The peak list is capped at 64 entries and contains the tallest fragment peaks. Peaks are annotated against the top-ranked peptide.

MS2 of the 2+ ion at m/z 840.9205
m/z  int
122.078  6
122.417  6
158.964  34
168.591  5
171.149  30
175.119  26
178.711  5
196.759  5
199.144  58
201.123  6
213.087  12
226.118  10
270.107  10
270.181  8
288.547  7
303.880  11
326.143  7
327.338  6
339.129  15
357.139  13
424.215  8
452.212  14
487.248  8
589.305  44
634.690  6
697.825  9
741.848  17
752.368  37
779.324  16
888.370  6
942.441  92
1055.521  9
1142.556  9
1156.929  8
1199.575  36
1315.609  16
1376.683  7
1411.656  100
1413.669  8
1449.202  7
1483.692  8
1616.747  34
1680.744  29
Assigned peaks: 175.119 y(1), 589.305 y(5), 752.368 y(6), 942.441 y(7), 1055.521 y(8), 1142.556 y(9), 1199.575 y(10), 1411.656 y(12), 741.848 y(13)²⁺, 199.144 b(2), 270.181 b(3), 697.825 y(12)-NH3²⁺, 171.149 a(2), 201.123 int SI, 213.087 int PD, 270.107 int PDG, 357.139 int PDGS
Call: VVAPDGSIW[Trp->Kynurenin]YSNNVR [0.90]
Modified residues: oxidation to kynurenine on W9
Chemical formula: C74H113N21O24
Calculated mass: 1679.8267 Da
Backbone bonds with an ion: 9 of 14
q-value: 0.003
From protein: Uncharacterized protein (NCAV_1245, A0A2K5ARZ2)
Location: 75-89
Precursor neutral mass: 1679.826 Da
Order not shown by the fragments: P4-D5, S11-V14

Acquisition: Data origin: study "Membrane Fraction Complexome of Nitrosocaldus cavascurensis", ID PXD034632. Sample species: Candidatus Nitrosocaldus cavascurensis. Sample conditions: material: cell membrane fraction; medium: freshwater medium with 1 mM ammonium chloride and 1 mM pyruvate; setting: bioreactor batch culture at 68 °C, pH 7.0; extract: n-dodecyl-beta-D-maltoside solubilized membrane proteins, blue-native PAGE gel bands. Protease: trypsin. The instrument was Q Exactive HF. Fragment m/z values are singly charged equivalents where a charge could be assigned, and as recorded otherwise.